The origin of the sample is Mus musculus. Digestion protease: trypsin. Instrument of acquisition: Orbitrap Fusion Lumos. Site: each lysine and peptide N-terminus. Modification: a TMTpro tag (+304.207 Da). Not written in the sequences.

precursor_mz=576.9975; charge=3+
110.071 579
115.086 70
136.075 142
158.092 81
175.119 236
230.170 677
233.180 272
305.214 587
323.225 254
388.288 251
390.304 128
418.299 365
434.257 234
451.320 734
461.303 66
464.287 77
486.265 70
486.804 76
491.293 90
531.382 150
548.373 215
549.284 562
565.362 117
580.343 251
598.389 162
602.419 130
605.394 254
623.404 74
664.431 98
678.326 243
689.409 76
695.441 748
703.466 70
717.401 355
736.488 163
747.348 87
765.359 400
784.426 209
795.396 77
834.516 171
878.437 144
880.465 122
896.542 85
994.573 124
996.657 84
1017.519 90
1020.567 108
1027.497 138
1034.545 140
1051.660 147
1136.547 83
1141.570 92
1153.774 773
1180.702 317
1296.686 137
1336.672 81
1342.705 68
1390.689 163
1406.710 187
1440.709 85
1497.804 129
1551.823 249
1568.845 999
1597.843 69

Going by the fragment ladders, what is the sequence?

The 3+ precursor ion, m/z 576.9975, has neutral mass 1727.971 Da.

The y ladder begins at 19.018 (water plus a proton) and is read from the C-terminus:
y1 451.320: +432.302 = K(+304.21)
y2 598.389: +147.069 = F
y3 695.441: +97.052 = P
y? 1051.660: +356.219 = a stretch of undetermined residues
y? 1180.702: +129.042 = E
Delta (MH+ - last y): 548.28 = a gap, perhaps D + E, or M(+15.99) + P, after taking off the terminal +304.21

The b ions, taken from the N-terminus, build up from a proton (1.007):
b1 434.257: +433.250 = E with the terminal +304.21
b2 549.284: +115.027 = D
b3 678.326: +129.042 = E
b4 765.359: +87.033 = S
b5 878.437: +113.078 = L/I
b6 1034.545: +156.108 = R
Taking water and the last b ion from MH+ leaves 676.42 = a stretch of undetermined residues

Sequence matched: EDESIRPFK (theoretical mass 1727.970 Da). The ladders do not distinguish L from I.

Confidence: near certain
Peak identities:
ion	m/z
intact tag	305.21
b1	434.26
y1	451.32
int. ESIR	486.27
b2	549.28
y2	598.39
b3	678.33
y3	695.44
b4-H2O	747.35
b4	765.36
y4-NH3	834.52
b5	878.44
b6-NH3	1017.52
b6	1034.55
y6	1051.66
y7	1180.70